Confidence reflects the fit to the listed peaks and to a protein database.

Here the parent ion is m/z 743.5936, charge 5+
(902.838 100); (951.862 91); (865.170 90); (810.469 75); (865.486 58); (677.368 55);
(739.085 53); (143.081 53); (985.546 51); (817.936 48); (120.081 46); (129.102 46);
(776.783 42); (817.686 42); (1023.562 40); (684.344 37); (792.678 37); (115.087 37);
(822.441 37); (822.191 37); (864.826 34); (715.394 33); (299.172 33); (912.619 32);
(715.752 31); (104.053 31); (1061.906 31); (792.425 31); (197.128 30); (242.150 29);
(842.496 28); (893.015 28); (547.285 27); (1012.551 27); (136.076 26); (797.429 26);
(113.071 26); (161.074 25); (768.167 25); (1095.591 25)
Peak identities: 547.29 (y(5)); 684.34 (y(6)); 797.43 (y(7)); 1012.55 (y(9)); 677.37 (y(13)^2); 715.39 (y(20)^3); 739.09 (y(21)^3); 776.78 (y(22)^3); 810.47 (y(23)^3); 864.83 (y(24)^3); 902.84 (y(25)^3); 951.86 (y(26)^3); 985.55 (y(27)^3); 1023.56 (y(28)^3); 1061.91 (y(29)^3); 1095.59 (y(30)^3); 143.08 (b(2)); 242.15 (b(3)); 299.17 (b(4)); 115.09 (a(2)); 104.05 (immonium M); 120.08 (immonium F); 136.08 (immonium Y)
Peptide candidates:
#1 AAVGMTDNTFNYTLAALRLSHIANGVSKLHGEVSR | near certain, 99%
Mods: none
Chemical formula: C161H261N49O50S
Calculated mass: 3712.9108 Da
Cleavages seen: 19 of 34
Protein match: Alpha-glucan phosphorylase (Amuc_0235, B2UMC9)
Organism: Akkermansia muciniphila
Precursor neutral mass: 3712.932 Da

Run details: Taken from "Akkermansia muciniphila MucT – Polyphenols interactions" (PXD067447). Biological source: Akkermansia muciniphila ATCC BAA-835. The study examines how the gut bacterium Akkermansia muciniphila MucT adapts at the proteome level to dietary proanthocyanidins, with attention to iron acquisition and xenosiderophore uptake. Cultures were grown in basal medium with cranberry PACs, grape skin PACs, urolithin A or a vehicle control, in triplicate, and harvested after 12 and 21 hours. Recorded for this sample: strain: MucT (ATCC BAA-835); material: cells; medium: basal medium; treatment: vehicle control; time: 21 h. Peptides were produced with trypsin as the protease. Measured on Orbitrap Exploris 480 (HCD).